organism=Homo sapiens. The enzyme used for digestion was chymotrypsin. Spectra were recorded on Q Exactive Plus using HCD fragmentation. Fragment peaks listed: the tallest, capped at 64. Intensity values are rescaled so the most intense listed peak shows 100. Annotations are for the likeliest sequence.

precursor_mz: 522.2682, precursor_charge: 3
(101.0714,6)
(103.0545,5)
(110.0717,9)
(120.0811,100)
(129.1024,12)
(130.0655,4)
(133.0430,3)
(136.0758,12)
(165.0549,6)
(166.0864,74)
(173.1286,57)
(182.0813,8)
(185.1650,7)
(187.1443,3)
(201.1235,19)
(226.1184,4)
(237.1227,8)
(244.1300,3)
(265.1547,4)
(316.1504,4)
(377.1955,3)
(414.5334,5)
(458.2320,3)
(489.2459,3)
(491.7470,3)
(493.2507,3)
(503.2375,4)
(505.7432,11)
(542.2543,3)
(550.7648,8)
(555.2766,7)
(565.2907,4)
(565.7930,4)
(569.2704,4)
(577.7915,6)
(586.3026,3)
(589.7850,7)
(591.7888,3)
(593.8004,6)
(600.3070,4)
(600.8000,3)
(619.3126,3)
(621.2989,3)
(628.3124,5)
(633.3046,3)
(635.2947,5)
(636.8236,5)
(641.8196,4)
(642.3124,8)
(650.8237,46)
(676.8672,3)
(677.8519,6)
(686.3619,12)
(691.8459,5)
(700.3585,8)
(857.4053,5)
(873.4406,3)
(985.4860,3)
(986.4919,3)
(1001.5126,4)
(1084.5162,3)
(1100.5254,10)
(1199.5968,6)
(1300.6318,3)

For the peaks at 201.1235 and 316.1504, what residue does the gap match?
Observed difference: 115.0269. Matching residue: aspartate (D). Residue mass: 115.0269.

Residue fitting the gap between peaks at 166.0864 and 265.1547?
A residue mass of 99.0684, that of valine (V), matches the observed gap of 99.0683.

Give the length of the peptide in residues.
13 residues in total.

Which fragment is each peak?
y1 +F 166.0864, y2 +V 265.1547, b2 +TV 201.1235, b3 +D 316.1504, b8 1001.5126, b9 2+ +Q 565.2907, b10 2+ +G 593.8004, b11 +N 1300.6318, b11 2+ 650.8237, b12 2+ +V 700.3585, b11-H2O 2+ 641.8196, b11-NH3 2+ 642.3124, b12-NH3 2+ 691.8459, a2 173.1286, int(DK) 244.1300, imm(Q) 101.0714, imm(F) 120.0811, b9 2+ M+1 565.7930

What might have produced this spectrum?
TVDKSRWQQGNVF
How sure: high

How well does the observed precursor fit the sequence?
Using the theoretical m/z of 522.2671, one obtains an error of +2.2 ppm.

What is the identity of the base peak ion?
The ion imm(F) accounts for m/z 120.0811: the immonium ion of phenylalanine.